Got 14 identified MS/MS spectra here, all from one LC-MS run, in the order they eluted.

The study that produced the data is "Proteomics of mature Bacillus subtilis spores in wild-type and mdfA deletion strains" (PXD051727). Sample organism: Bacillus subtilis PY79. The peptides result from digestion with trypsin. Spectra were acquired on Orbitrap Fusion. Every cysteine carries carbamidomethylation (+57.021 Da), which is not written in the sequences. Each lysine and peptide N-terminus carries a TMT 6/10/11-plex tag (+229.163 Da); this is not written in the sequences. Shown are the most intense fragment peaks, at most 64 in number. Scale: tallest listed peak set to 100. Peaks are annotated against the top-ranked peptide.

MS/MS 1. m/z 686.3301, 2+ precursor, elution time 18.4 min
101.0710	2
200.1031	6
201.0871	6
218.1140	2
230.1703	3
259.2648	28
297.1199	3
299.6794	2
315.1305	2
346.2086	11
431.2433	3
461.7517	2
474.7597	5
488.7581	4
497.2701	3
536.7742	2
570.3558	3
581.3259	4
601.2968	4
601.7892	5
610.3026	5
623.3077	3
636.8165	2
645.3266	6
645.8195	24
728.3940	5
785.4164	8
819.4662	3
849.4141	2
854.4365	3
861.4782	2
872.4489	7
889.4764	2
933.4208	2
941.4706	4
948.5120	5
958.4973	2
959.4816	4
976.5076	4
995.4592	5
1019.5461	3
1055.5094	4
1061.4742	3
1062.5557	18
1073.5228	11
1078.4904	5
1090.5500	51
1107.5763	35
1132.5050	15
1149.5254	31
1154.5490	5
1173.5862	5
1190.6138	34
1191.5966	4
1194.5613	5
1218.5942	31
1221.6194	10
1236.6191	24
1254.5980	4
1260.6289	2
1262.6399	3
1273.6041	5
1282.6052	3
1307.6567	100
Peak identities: 218.11 y2; 995.46 y9; 1154.55 b8; 1282.61 b9; 200.10 y2-H2O; 201.09 y2-NH3; 315.13 y3-NH3; 645.33 b3-NH3; 849.41 b5-NH3; 889.48 b6-CH4SO; 976.51 b7-CH4SO; 1090.55 b8-CH4SO; 101.07 Q immonium; 230.17 cleaved tag
Best match: M[+15.9949]REFGSSNQA
Confidence: 90%
Competing matches: none found

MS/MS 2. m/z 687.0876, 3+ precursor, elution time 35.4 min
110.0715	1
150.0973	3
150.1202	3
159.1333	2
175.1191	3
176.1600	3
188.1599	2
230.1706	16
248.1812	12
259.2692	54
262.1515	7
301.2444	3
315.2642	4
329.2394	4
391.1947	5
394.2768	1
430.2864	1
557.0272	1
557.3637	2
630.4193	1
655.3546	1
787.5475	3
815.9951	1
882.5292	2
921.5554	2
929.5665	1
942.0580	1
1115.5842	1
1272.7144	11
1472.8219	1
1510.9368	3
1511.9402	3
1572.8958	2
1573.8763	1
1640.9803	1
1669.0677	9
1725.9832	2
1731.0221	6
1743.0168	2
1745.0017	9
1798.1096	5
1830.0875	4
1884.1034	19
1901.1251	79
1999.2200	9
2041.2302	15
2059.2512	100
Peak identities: 175.12 y1; 262.15 y2; 391.19 y3; 1272.71 y9; 1731.02 y11; 329.24 b1; 430.29 b2; 787.55 b3; 394.28 b3(2+); 1669.07 b9; 1798.11 b10; 301.24 a1; 2059.25 parent; 230.17 cleaved tag
Best match: VTKPLAQKDESR
Confidence: 90%
Competing matches: none found

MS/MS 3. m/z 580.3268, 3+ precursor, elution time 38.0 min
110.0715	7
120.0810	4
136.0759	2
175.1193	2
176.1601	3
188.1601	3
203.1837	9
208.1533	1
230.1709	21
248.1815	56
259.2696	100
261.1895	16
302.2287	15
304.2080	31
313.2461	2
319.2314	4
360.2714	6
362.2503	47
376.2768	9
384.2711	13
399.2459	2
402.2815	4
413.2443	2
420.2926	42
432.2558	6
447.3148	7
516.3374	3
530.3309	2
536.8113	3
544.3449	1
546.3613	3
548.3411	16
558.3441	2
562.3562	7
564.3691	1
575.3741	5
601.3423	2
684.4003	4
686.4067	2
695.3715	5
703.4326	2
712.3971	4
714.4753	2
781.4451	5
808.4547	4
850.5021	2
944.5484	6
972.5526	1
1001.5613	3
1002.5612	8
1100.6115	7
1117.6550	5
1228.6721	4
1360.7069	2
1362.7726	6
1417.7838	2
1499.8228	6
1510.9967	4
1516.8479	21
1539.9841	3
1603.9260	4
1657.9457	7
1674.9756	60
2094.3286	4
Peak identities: 376.28 y1; 447.31 y2; 575.37 y3; 703.43 y4; 850.50 y5; 1362.77 y9; 558.34 y3-NH3; 686.41 y4-NH3; 712.40 b4-CH4SO; 972.55 b6-CH4SO; 1100.61 b7-CH4SO; 1228.67 b8-CH4SO; 120.08 F immonium; 230.17 cleaved tag
Best match: M[+15.9949]RNELFQQAK
Confidence: 90%
Competing matches: none found

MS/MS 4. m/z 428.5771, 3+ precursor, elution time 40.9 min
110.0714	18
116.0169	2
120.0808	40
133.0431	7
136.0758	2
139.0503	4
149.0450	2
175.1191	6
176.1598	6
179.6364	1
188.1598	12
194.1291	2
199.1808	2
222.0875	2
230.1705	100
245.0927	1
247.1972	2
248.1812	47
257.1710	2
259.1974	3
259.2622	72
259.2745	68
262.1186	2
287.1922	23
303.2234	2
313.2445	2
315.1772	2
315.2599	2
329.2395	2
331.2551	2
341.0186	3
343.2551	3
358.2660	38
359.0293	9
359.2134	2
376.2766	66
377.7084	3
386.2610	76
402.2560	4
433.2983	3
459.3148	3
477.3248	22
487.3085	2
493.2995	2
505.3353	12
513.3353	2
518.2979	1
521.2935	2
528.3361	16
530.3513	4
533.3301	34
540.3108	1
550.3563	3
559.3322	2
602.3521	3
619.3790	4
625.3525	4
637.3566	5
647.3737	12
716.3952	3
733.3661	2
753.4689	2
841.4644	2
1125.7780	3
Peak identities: 376.28 y1; 477.32 y2; 637.36 y3; 287.19 b1; 386.26 b2; 533.33 b3; 647.37 b4; 459.31 y2-H2O; 259.20 a1; 358.27 a2; 505.34 a3; 619.38 a4; 262.12 FN internal; 120.08 F immonium; 133.04 C(cam) immonium; 230.17 cleaved tag
Best match: GVFNCTK
Confidence: 98%
Competing matches: none found

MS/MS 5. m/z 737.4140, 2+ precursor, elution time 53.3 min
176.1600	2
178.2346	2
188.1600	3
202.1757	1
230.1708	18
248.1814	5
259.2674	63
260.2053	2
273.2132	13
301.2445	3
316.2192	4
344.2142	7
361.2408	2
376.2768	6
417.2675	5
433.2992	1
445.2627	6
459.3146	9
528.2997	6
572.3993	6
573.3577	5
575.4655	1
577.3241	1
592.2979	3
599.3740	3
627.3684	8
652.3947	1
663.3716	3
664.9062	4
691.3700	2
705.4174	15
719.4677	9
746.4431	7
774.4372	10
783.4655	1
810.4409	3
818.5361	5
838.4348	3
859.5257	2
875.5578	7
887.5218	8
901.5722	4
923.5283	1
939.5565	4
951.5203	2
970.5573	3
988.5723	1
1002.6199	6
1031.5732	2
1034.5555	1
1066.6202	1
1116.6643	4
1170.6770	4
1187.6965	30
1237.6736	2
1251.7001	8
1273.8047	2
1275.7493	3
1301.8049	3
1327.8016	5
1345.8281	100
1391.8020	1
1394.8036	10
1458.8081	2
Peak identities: 376.28 y1; 783.47 y4; 344.21 b1; 445.26 b2; 592.30 b3; 691.37 b4; 838.43 b5; 951.52 b6; 459.31 y2-CH4SO; 572.40 y3-CH4SO; 719.47 y4-CH4SO; 818.54 y5-CH4SO; 1066.62 y7-CH4SO; 528.30 b3-CH4SO; 627.37 b4-CH4SO; 774.44 b5-CH4SO; 887.52 b6-CH4SO; 1034.56 b7-CH4SO; 316.22 a1; 417.27 a2; 663.37 a4; 810.44 a5; 923.53 a6; 705.42 parent-CH4SO(2+); 230.17 cleaved tag
Best match: NTM[+15.9949]VFLM[+15.9949]K
Confidence: 90%
Competing matches: none found

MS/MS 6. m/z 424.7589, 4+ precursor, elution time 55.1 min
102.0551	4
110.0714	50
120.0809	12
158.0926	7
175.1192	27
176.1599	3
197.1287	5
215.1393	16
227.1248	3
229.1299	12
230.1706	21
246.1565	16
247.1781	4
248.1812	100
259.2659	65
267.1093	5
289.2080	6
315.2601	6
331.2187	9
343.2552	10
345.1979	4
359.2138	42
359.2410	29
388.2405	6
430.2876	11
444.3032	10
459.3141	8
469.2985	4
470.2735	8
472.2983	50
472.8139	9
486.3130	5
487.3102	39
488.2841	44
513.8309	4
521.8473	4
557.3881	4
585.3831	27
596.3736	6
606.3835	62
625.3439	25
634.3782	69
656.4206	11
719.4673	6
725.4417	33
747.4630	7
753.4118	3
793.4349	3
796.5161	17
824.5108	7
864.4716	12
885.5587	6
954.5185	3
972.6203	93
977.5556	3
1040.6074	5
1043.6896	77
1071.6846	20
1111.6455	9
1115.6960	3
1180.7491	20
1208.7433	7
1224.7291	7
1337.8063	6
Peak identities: 606.38 y3; 753.41 y4; 1224.73 y6; 1337.81 y7; 359.21 b1; 472.30 b2; 331.22 a1; 444.30 a2; 102.06 E immonium; 230.17 cleaved tag
Best match: EIKNM[+15.9949]VMK
Confidence: 85%
Competing matches: EIKNMVM[+15.9949]K (5%)

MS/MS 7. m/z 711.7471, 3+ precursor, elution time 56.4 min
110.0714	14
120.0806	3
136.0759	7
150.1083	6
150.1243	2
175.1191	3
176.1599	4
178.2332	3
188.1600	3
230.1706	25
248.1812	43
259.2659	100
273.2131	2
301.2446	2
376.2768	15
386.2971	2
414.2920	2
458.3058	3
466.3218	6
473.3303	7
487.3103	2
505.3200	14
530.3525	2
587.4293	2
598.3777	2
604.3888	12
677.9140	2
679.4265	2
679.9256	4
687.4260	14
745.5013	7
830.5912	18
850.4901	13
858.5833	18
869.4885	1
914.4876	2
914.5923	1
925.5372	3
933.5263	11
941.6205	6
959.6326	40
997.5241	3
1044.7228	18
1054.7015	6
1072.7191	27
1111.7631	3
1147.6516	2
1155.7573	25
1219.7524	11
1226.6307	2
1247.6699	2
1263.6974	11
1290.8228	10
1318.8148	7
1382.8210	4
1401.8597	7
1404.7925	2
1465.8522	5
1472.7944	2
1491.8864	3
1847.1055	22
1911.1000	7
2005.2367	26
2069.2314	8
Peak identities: 376.28 y1; 505.32 y2; 604.39 y3; 914.49 y5; 587.43 b1; 745.50 b3; 858.58 b4; 959.63 b5; 1072.72 b6; 1219.75 b7; 1382.82 b8; 487.31 y2-H2O; 687.43 y4-CH4SO; 850.49 y5-CH4SO; 997.52 y6-CH4SO; 941.62 b5-H2O; 1054.70 b6-H2O; 1155.76 b7-CH4SO; 1318.81 b8-CH4SO; 1465.85 b9-CH4SO; 830.59 a4; 1044.72 a6; 136.08 Y immonium; 230.17 cleaved tag
Best match: KTGITIM[+15.9949]YM[+15.9949]VEK
Confidence: 99%
Competing matches: none found

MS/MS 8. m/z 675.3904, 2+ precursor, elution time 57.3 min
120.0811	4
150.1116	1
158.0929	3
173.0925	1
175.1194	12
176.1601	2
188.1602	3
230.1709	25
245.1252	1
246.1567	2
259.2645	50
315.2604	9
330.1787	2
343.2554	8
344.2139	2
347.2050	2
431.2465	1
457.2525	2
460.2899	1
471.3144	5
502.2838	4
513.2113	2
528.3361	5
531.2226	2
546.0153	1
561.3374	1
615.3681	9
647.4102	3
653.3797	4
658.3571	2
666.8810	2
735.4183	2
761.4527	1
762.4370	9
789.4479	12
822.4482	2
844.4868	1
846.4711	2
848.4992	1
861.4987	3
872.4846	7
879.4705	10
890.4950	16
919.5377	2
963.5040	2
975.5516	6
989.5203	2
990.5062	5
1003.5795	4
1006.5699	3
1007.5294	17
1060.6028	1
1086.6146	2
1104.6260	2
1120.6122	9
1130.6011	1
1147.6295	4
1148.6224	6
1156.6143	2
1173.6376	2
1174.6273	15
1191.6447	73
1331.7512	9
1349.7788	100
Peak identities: 175.12 y1; 735.42 y6; 848.50 y7; 919.54 y8; 1006.57 y9; 344.21 b1; 431.25 b2; 502.28 b3; 615.37 b4; 762.44 b5; 861.50 b6; 975.55 b7; 158.09 y1-NH3; 245.13 y2-NH3; 844.49 b6-NH3; 666.88 parent-NH3(2+); 1349.78 parent; 120.08 F immonium; 230.17 cleaved tag
Best match: NSAIFVNISR
Confidence: 90%
Competing matches: none found
Looks chimeric with: IQGFNTLTAR, charge 2, m/z 675.39; its peaks: 246.16 y2; 347.21 y3; 460.29 y4; 471.31 b2; 528.34 b3; 561.34 y5; 789.45 b5; 822.45 y7; 879.47 y8; 890.50 b6; 1003.58 b7; 1007.53 y9; 1104.63 b8

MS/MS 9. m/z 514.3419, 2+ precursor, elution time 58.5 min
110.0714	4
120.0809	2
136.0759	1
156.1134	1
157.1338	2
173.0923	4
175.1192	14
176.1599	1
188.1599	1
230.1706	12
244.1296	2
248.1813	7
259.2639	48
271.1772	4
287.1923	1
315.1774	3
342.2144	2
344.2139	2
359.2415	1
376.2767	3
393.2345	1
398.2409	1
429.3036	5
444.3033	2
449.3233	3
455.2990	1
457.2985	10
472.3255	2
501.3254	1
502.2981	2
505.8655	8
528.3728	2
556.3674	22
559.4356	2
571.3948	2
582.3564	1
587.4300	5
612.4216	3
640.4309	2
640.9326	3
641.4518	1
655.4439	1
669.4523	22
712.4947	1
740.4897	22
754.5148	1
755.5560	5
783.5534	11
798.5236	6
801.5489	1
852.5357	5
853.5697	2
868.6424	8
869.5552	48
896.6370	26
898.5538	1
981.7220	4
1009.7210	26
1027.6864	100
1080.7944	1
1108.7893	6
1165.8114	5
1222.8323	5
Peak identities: 175.12 y1; 359.24 y3; 472.33 y4; 571.39 y5; 287.19 b1; 344.21 b2; 457.30 b3; 556.37 b4; 669.45 b5; 740.49 b6; 853.57 b7; 271.18 y2-NH3; 342.21 y3-NH3; 455.30 y4-NH3; 429.30 a3; 528.37 a4; 641.45 a5; 712.49 a6; 1027.69 parent; 230.17 cleaved tag
Best match: GGIVLAIR
Confidence: 90%
Competing matches: none found

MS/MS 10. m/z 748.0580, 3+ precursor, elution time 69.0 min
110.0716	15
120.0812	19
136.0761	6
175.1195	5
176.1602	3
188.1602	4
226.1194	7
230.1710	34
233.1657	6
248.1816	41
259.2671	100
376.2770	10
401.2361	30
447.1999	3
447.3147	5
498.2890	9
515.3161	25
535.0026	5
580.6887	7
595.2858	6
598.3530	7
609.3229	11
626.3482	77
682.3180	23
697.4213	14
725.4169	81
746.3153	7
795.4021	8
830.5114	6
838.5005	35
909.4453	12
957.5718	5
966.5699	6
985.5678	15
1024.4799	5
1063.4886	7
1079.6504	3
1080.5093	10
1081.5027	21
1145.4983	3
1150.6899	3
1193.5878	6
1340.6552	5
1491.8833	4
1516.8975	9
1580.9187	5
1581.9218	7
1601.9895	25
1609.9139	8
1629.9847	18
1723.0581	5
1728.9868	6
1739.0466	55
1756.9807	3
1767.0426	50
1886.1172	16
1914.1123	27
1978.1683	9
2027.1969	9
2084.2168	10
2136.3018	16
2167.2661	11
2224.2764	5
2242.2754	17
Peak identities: 175.12 y1; 746.32 y6; 401.24 b2; 498.29 b3; 626.35 b4; 725.42 b5; 838.50 b6; 985.57 b7; 595.29 y5-CH4SO; 682.32 y6-CH4SO; 795.40 y7-CH4SO; 909.45 y8-CH4SO; 1080.51 y10-CH4SO; 1193.59 y11-CH4SO; 1340.66 y12-CH4SO; 609.32 b4-NH3; 598.35 a4; 697.42 a5; 957.57 a7; 120.08 F immonium; 136.08 Y immonium; 230.17 cleaved tag
Best match: GNPQVIFIGNNISSSYM[+15.9949]R
Confidence: 90%
Competing matches: none found

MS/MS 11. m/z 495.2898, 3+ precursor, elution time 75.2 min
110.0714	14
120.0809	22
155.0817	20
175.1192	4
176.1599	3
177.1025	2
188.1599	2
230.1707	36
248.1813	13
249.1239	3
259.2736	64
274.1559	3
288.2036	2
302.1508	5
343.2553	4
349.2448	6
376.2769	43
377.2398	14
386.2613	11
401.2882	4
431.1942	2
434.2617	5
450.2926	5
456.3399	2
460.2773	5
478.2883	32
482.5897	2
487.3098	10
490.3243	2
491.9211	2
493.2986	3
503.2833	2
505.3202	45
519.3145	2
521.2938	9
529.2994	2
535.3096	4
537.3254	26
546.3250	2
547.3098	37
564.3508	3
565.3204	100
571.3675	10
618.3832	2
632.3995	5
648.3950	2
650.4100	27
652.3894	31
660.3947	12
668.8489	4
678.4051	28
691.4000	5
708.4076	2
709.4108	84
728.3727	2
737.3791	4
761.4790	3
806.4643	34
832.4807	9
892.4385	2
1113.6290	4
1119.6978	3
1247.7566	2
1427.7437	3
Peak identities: 376.28 y1; 505.32 y2; 652.39 y3; 709.41 y4; 806.46 y5; 460.28 y6(2+); 377.24 b1; 478.29 b2; 565.32 b3; 678.41 b4; 832.48 b6; 487.31 y2-H2O; 691.40 y4-H2O; 547.31 b3-H2O; 660.39 b4-H2O; 349.24 a1; 450.29 a2; 537.33 a3; 650.41 a4; 155.08 PG internal; 302.15 PGF internal; 431.19 PGFE internal; 120.08 F immonium; 230.17 cleaved tag
Best match: FTSIPGFEK
Confidence: 99%
Competing matches: none found

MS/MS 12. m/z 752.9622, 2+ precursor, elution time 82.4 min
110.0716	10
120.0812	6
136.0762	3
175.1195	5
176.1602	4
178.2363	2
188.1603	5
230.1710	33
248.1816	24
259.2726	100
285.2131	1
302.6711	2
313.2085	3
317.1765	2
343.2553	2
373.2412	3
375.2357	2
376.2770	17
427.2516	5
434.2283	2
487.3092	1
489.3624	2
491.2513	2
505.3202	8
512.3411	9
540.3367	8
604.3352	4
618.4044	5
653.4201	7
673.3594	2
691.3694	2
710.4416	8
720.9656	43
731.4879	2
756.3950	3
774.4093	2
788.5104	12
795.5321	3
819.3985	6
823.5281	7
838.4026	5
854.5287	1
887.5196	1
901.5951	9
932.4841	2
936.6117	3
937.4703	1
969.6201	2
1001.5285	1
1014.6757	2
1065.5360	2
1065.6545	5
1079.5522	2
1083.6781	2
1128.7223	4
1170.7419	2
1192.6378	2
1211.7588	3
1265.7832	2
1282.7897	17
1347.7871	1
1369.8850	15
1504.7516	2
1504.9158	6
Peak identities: 376.28 y1; 505.32 y2; 618.40 y3; 731.49 y4; 788.51 y5; 901.60 y6; 1014.68 y7; 1128.72 y8; 491.25 b2; 604.34 b3; 887.52 b6; 487.31 y2-H2O; 427.25 b2-CH4SO; 540.34 b3-CH4SO; 653.42 b4-CH4SO; 710.44 b5-CH4SO; 823.53 b6-CH4SO; 936.61 b7-CH4SO; 1065.65 b8-CH4SO; 720.97 parent-CH4SO(2+); 1504.92 parent; 230.17 cleaved tag
Best match: M[+15.9949]NILGLIEK
Confidence: 90%
Competing matches: none found

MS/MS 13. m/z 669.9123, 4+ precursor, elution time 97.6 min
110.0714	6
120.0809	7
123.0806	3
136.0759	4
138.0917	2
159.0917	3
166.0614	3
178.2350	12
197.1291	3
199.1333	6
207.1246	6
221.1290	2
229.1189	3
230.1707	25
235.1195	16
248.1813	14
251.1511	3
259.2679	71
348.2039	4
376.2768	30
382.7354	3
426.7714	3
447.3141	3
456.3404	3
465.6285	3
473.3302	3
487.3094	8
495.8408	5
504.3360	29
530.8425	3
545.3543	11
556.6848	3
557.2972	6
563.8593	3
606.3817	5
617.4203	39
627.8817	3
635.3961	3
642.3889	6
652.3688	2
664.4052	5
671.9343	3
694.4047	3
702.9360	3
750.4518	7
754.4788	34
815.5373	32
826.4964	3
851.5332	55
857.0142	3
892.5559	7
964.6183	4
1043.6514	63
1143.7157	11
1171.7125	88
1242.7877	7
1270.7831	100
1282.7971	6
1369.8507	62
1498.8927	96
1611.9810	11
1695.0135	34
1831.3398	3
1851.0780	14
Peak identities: 376.28 y1; 504.34 y2; 617.42 y3; 754.48 y4; 851.53 y5; 964.62 y6; 815.54 b3; 1043.65 b5; 1171.71 b6; 1270.78 b7; 1369.85 b8; 1498.89 b9; 1611.98 b10; 857.01 b11(2+); 487.31 y2-NH3; 1695.01 b11-H2O; 1143.72 a6; 1242.79 a7; 207.12 PH-CO internal; 229.12 LD internal; 235.12 PH internal; 251.15 HL internal; 348.20 LPH internal; 110.07 H immonium; 230.17 cleaved tag
Best match: KLDLDQVVELTLPHLQK
Confidence: 99%
Competing matches: none found

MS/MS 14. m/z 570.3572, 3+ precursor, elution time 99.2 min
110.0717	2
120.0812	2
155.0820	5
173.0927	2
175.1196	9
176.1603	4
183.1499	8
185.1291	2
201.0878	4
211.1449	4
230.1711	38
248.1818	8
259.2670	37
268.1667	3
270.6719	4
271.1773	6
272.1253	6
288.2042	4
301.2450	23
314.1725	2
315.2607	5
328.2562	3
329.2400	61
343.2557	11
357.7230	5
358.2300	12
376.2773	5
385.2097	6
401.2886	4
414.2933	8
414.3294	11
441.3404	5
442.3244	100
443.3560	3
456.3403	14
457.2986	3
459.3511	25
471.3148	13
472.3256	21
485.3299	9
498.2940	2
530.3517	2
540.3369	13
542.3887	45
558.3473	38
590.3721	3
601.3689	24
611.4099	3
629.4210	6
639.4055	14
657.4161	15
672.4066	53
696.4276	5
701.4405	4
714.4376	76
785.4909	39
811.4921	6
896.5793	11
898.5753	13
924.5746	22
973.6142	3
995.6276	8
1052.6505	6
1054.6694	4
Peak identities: 175.12 y1; 288.20 y2; 401.29 y3; 472.33 y4; 601.37 y5; 672.41 y6; 785.49 y7; 898.58 y8; 995.63 y9; 1052.65 y10; 358.23 b1; 471.31 b2; 558.35 b3; 657.42 b4; 714.44 b5; 811.49 b6; 924.57 b7; 271.18 y2-NH3; 540.34 b3-H2O; 639.41 b4-H2O; 696.43 b5-H2O; 530.35 a3; 629.42 a4; 896.58 a7; 155.08 GP internal; 173.09 AE-CO internal; 183.15 PL-CO internal; 185.13 LA internal; 201.09 AE internal; 211.14 PL internal; 268.17 GPL internal; 272.13 AEA internal; 314.17 LAE internal; 385.21 LAEA internal; 230.17 cleaved tag
Best match: QLSVGPLLAEAIIR
Confidence: 99%
Competing matches: none found